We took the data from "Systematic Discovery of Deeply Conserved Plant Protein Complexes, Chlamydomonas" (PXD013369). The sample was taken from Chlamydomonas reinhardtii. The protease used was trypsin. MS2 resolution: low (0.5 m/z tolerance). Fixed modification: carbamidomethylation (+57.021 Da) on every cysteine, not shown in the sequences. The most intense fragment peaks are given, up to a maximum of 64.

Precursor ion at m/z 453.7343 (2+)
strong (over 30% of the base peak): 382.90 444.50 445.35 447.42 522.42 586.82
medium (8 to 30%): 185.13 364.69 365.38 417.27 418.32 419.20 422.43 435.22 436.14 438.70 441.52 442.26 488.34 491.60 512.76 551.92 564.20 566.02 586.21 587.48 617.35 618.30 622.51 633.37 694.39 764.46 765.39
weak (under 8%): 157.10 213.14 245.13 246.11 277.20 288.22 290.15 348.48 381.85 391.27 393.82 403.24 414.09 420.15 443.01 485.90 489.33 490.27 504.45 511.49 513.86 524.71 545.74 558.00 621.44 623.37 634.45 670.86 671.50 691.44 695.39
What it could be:
* AAFEAELR (0.99)
Error: -7.3 ppm; Share of listed intensity explained: 33%; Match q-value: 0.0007; Species: Chlamydomonas reinhardtii; Residues the ladder does not order: L7-R8
Peak annotations: 157.10 y_1-H2O; 288.22 y_2; 290.15 b_3; 382.90 y_6^2+; 391.27 a_4; 417.27 y_3; 419.20 b_4; 444.50 prec-H2O^2+; 488.34 y_4; 489.33 y_4 iso1; 490.27 b_5; 617.35 y_5; 618.30 y_5 iso1; 764.46 y_6; 765.39 y_6 iso1